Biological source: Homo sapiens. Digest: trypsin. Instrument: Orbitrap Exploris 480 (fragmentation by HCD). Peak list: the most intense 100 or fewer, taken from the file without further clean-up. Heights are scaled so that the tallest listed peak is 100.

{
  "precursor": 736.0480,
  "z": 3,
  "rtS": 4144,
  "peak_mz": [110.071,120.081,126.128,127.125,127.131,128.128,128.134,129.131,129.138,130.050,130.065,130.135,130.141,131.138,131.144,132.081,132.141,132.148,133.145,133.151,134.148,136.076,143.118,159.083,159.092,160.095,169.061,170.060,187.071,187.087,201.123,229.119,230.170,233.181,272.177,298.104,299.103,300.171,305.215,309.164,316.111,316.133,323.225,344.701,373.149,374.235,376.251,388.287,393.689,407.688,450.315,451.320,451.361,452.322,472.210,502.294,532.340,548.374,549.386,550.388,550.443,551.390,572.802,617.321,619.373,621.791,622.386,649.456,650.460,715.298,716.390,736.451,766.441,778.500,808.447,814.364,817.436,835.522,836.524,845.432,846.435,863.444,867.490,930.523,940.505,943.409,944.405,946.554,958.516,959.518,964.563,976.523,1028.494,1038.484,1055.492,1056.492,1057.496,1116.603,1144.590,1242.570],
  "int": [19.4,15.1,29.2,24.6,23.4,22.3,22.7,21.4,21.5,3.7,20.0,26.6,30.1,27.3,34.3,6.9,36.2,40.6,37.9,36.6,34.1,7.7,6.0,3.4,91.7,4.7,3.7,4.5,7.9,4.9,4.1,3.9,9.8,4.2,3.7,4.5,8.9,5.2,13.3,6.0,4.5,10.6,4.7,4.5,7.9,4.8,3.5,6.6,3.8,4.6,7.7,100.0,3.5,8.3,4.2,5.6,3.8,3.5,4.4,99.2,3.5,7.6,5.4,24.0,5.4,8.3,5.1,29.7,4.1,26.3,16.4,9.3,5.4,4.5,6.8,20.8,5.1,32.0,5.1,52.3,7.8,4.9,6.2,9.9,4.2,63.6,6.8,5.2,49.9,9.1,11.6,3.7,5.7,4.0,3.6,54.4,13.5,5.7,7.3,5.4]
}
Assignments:
  451.32 y1+
  550.39 y2+
  159.09 Imm-W
  943.41 b5+
  1056.49 b6+
  845.43 b5-H3PO4+
  958.52 b6-H3PO4+
  132.15 reporter
  133.15 reporter
  133.15 reporter
  132.14 reporter
  131.14 reporter
  134.15 reporter
  835.52 y5+
  130.14 reporter
  649.46 y3+
  126.13 reporter
  131.14 reporter
  130.14 reporter
  715.30 b3+
  127.13 reporter
  617.32 b3-H3PO4+
  127.13 reporter
  128.13 reporter
  128.13 reporter
  129.14 reporter
  129.13 reporter
  814.36 b4+
  716.39 b4-H3PO4+
  1057.50 b6+ 13C
  305.22 intact tag
  964.56 y6+
  959.52 b6-H3PO4+ 13C
  452.32 y1+ 13C
  187.07 int(EG)
  373.15 int(WEG)
  846.44 b5-H3PO4+ 13C
  551.39 y2+ 13C
  1144.59 b7-H3PO4+
  944.41 b5+ 13C
  1028.49 a6+
  502.29 b2-H3PO4+
  1242.57 b7+
  946.55 y6-H2O+
  300.17 int(LW)
  836.52 y5+ 13C
  160.10 Imm-W 13C
  316.11 int(EGE)
  298.10 int(EGE-H2O)
  778.50 y4+
  472.21 b1+
  201.12 int(VE-CO)
  650.46 y3+ 13C
  1038.48 b6-H2O+
  229.12 int(VE)
  272.18 int(LW-CO)
  169.06 int(EG-H2O)
Peptide matches:
1. [TMTpro]-S[Phospho]QDVELWEGEVVK[TMTpro]: high
Modified residues: a TMTpro tag on the N-terminus, phosphorylation on S1 and a TMTpro tag on K13 | Calculated mass: 2205.1216 Da | Bond coverage: 11 of 12 | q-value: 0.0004 | From protein: LIM domain and actin-binding protein 1 (LIMA1, Q9UHB6) | Neutral mass: 2205.122 Da